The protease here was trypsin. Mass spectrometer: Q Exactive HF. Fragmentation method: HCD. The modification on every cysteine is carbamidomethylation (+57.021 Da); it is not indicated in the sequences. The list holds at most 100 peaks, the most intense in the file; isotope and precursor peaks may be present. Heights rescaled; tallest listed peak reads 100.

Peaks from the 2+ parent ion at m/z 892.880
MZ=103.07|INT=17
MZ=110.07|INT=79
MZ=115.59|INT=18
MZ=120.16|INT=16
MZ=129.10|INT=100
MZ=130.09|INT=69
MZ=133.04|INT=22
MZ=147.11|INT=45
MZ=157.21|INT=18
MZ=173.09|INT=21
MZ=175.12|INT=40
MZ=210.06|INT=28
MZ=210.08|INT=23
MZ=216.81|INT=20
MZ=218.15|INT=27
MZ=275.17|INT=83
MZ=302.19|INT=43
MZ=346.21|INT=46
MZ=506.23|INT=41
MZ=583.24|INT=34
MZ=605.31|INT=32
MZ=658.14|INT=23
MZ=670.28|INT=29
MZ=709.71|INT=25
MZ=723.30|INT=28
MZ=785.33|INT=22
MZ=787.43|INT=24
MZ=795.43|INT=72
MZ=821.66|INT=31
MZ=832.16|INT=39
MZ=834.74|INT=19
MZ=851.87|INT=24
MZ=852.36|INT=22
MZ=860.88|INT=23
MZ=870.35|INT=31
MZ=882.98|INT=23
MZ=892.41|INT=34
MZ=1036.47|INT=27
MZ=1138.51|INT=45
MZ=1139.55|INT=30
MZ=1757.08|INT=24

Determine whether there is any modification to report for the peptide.
Yes. On the peptide: oxidation on M11.

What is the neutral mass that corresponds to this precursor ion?
Applying (m/z − 1.00728) × 2 yields 1783.745 Da.

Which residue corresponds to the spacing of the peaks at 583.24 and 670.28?
It works out to 87.04, which fits serine (S) (residue mass 87.03).

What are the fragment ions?
| m/z | ion |
|---|---|
| 147.11 | y1 |
| 218.15 | y2 |
| 275.17 | y3 |
| 346.21 | y4 |
| 506.23 | y5 |
| 605.31 | y6 |
| 173.09 | b2 |
| 583.24 | b6 |
| 670.28 | b7 |
| 870.35 | b9 |
| 129.10 | y1-18 |
| 130.09 | y1-17 |
| 723.30 | b8-18 |
| 852.36 | b9-18 |
| 860.88 | p-64^2 |
| 110.07 | immonium H |
| 133.04 | immonium C(cam) |

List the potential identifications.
{"ATTGDHSAEYM(ox)VCAGAK": "firm"}

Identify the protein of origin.
Pirin N-terminal domain-containing protein (PTTT1_LOCUS19185, A0A8J9S529), residues 248 to 264.

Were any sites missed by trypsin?
No site was missed.